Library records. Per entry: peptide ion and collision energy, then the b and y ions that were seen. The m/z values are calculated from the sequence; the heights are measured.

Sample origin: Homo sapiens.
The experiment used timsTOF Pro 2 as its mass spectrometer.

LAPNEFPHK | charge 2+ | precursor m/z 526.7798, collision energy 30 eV
282.181 73 b_3
284.172 10 y_2
381.224 38 y_3
525.267 41 b_5
528.293 75 y_4
657.336 41 y_5
771.378 76 y_6
868.431 100 y_7
939.468 27 y_8

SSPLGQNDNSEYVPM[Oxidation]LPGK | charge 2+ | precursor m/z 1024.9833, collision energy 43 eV
301.187 100 y_3
658.359 85 y_6
757.428 85 y_7
920.491 24 y_8
1129.476 54 b_11
1391.607 22 b_13

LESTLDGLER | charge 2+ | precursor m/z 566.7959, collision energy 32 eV
417.246 21 y_3
431.214 25 b_4
474.267 57 y_4
544.298 4 b_5
589.294 100 y_5
659.325 5 b_6
702.378 19 y_6
890.458 18 y_8
958.473 6 b_9

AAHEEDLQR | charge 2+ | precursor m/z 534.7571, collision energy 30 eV
280.140 100 b_3
303.178 39 y_2
416.262 81 y_3
660.331 46 y_5
789.374 41 y_6
926.433 42 y_7

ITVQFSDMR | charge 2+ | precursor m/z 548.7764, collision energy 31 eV
215.139 25 b_2
306.159 56 y_2
314.207 50 b_3
421.186 22 y_3
442.266 33 b_4
508.218 51 y_4
589.334 30 b_5
655.287 100 y_5
783.345 74 y_6
882.414 41 y_7
983.461 22 y_8

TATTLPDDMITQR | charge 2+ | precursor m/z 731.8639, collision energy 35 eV
274.140 37 b_3
303.178 51 y_2
375.187 48 b_4
404.225 35 y_3
488.271 89 b_5
517.309 20 y_4
585.324 52 b_6
648.350 31 y_5
763.377 8 y_6
878.404 10 y_7
975.456 100 y_8
1088.541 30 y_9
1189.588 27 y_10

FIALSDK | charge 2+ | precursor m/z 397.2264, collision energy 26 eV
261.160 37 b_2
262.140 100 y_2
332.197 26 b_3
349.172 48 y_3
462.256 34 y_4
533.293 85 y_5
646.377 60 y_6

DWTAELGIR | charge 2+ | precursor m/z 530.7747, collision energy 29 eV
288.203 15 y_2
302.114 14 b_2
345.224 20 y_3
403.161 8 b_3
458.309 63 y_4
474.198 9 b_4
587.351 22 y_5
603.241 3 b_5
658.388 46 y_6
759.436 100 y_7

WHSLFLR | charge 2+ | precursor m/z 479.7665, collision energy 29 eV
288.203 14 y_2
324.146 37 b_2
411.178 8 b_3
435.271 14 y_3
548.355 22 y_4
635.388 100 y_5
772.446 14 y_6

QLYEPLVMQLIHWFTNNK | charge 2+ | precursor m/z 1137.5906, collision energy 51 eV
242.150 32 b_2
375.199 57 y_3
405.213 100 b_3
476.246 94 y_4
534.256 89 b_4
623.315 26 y_5
631.309 53 b_5
809.394 98 y_6
946.453 47 y_7
1300.680 62 y_10

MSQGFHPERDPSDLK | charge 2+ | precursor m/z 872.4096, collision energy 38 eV
260.197 100 y_2
375.224 77 y_3
404.160 62 b_4
559.309 66 y_5
674.336 48 y_6
688.287 48 b_6
1056.532 33 y_9
1185.511 17 b_10
1193.591 16 y_10

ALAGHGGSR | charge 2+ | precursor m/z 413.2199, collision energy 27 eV
319.172 47 y_3
376.194 62 y_4
513.253 70 y_5
570.274 70 y_6
641.311 100 y_7
651.321 43 b_8
754.395 48 y_8

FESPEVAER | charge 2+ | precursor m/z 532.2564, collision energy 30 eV
277.118 46 b_2
304.162 10 y_2
364.150 22 b_3
375.199 33 y_3
461.203 9 b_4
474.267 28 y_4
590.246 2 b_5
603.310 44 y_5
689.314 3 b_6
700.362 73 y_6
787.394 100 y_7
916.437 17 y_8

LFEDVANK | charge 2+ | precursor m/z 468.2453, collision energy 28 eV
261.156 17 y_2
261.160 55 b_2
332.193 58 y_3
431.261 24 y_4
505.229 21 b_4
546.288 6 y_5
675.331 62 y_6
675.335 100 b_6
822.399 51 y_7